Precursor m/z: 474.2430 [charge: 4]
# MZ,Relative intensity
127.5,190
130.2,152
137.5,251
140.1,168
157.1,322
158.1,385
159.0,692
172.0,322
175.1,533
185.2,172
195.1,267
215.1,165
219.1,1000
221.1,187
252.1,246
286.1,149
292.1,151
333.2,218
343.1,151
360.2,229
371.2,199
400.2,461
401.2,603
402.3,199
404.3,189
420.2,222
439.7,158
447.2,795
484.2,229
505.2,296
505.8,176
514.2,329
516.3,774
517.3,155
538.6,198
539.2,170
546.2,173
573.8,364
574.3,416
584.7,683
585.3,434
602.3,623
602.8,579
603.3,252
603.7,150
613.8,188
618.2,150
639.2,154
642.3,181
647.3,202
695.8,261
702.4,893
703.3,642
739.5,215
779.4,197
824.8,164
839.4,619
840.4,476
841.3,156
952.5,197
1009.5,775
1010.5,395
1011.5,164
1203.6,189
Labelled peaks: y1 +R 175.1, y3 +LI 401.2, y4 +D 516.3, y5 +W 702.4, y6 +H 839.4, y6^2 420.2, y7 +I 952.5, y8 +G 1009.5, y8^2 505.8, y9^2 +H 573.8, y10 +G 1203.6, y10^2 602.3, y11^2 +W 695.8, y14^2 +GNS 824.8, y1-H2O 157.1, y1-NH3 158.1, b3-H2O 286.1, b4-H2O 400.2, a2 219.1, immonium W 159.0, y3 isotope 402.3, y4 isotope 517.3, y8 isotope 1010.5
Suggested sequence: FVGNSWGHGIHWDLIR
How sure: high, 99%
Mods: none
Bond coverage: 11 of 15
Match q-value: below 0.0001
Protein's organism: Trichodesmium erythraeum
Stretches of unproven order: F1-V2, G3-S5

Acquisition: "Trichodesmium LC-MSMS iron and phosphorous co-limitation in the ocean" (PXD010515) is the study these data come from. Sample source (organism): Trichodesmium erythraeum IMS101. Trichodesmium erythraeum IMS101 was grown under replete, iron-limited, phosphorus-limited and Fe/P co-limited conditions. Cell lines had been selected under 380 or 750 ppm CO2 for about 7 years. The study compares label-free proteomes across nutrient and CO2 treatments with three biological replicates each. Proteolysis: trypsin. Acquired on Orbitrap Fusion. Fragment tolerance: 0.5 m/z.